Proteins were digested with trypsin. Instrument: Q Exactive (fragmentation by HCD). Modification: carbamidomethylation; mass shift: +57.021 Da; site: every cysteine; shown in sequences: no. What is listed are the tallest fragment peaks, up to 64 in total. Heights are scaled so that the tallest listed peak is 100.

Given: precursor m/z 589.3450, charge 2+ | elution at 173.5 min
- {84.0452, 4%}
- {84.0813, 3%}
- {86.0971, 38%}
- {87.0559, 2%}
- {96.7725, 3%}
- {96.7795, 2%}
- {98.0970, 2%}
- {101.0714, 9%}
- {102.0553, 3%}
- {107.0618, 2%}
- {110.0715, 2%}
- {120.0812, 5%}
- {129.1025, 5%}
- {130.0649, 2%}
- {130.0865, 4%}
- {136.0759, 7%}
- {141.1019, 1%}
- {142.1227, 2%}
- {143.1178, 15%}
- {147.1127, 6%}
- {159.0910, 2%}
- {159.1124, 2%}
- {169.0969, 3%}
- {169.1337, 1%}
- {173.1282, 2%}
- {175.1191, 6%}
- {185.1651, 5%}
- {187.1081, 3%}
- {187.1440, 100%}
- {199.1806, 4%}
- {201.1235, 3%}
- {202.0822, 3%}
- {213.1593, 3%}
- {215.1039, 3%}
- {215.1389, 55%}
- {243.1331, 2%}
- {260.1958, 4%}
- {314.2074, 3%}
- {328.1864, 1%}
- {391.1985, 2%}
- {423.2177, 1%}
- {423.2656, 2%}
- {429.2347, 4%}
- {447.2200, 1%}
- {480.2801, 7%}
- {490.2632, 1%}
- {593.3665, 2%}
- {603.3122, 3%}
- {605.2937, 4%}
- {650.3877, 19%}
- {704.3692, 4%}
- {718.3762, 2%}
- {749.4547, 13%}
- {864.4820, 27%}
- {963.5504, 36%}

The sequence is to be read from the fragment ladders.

For precursor m/z 589.3450 and charge 2+: neutral mass 1176.675 Da.

y series | from C-terminus | start H2O + H+ (19.018):
y1 147.1127: +128.0949 = K
y2 260.1958: +113.0831 = L/I
y4 480.2801: +220.0843 = a gap that may be G + Y (this step gives no order)
y5 593.3665: +113.0864 = L/I
y6 650.3877: +57.0212 = G
y7 749.4547: +99.0670 = V
y8 864.4820: +115.0273 = D
y9 963.5504: +99.0684 = V
Delta mass, final y ion to intact peptide (MH+): 214.13 = a gap that may be L/I + T (this step gives no order)

The b-ion series, read from the N-terminus, with a start of 1.007 (one proton):
b2 215.1389: +214.1316 = a gap that may be L/I + T (this step gives no order)
b3 314.2074: +99.0685 = V
b4 429.2347: +115.0273 = D

Reading, N- to C-terminus: [gap 214.1316]VDVGL[gap 220.0843]LK (unresolved stretches are given as masses). L = Leu or Ile.

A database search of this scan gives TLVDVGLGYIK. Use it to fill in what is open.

Gap 214.1316 -> TL (214.132)
Gap 220.0843 -> GY (220.085)
Its calculated mass is 1176.675 Da, and the precursor gives 1176.675.

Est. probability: 99%
Interpreted peaks:
84.0813	immonium K-NH3
86.0971	immonium L/I
129.1025	y1-H2O
130.0865	y1-NH3
136.0759	immonium Y
147.1127	y1
185.1651	int LV-CO
187.1081	int VD-CO
187.1440	a2
213.1593	int LV
215.1039	int VD
215.1389	b2
260.1958	y2
314.2074	b3
328.1864	int LVD
391.1985	int GLGY
429.2347	b4
480.2801	y4
593.3665	y5
650.3877	y6
749.4547	y7
864.4820	y8
963.5504	y9